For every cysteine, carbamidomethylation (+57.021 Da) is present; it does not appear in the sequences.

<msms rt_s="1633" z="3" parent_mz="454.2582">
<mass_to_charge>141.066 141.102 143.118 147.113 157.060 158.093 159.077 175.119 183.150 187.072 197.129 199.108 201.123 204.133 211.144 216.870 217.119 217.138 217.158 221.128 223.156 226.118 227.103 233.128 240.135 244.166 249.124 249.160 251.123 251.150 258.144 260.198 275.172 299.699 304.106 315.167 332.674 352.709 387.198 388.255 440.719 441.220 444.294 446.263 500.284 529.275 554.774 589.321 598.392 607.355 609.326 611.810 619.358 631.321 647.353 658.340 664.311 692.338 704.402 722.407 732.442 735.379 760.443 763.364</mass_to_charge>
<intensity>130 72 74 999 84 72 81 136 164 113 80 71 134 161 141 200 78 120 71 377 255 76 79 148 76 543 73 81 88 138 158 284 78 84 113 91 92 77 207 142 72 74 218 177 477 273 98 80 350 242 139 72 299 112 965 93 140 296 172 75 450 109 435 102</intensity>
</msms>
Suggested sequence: VTRGDYAPILQK (confidence 0.99)
Mods: none
Mass error: +1.3 ppm
Intensity explained: 23%
Backbone bonds with an ion: 7 of 11
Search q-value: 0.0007
Protein match: Dipeptidyl peptidase 3 (DPP3, A0AAA9T7D8)
Observed mass: 1359.753 Da
Order not fixed by the main ion series: V1-T2, R3-D5, P8-I9
Interpreted peaks: 147.113 (y1) | 201.123 (b2) | 258.144 (y2-NH3) | 275.172 (y2) | 299.699 (y5^2) | 388.255 (y3) | 529.275 (b5) | 598.392 (y5) | 692.338 (b6) | 735.379 (a7) | 763.364 (b7)

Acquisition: Sample species: Bos taurus. Experimental condition: material: anterior pituitary; time: 21 weeks of age. The peptides result from digestion with trypsin. Instrument: Q Exactive HF (fragmentation by HCD).